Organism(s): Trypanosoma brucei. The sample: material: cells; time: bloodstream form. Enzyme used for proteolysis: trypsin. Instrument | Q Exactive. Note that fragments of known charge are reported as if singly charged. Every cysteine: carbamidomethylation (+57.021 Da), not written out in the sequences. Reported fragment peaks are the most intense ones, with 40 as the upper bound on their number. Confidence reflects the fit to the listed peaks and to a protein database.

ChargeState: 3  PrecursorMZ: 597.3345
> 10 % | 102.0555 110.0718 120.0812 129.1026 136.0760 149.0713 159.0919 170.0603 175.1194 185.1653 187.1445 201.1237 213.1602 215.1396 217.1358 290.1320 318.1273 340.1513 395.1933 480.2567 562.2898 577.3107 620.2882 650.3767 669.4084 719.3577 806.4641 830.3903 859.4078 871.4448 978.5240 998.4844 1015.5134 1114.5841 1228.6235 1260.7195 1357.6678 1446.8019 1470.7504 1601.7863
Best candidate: VLMWVVQQHPVIQGR [high]
Formula: C82H132N24O19S
Mass error: -0.3 ppm
Intensity explained: 21%
Bond coverage: 6 of 14
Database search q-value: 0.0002
Peaks accounted for: immonium W 159.0919 | y6 669.4084 | a2 185.1653 | y1 175.1194 | b2 213.1602 | y7 806.4641 | immonium H 110.0718 | y11 1260.7195 | y12 1446.8019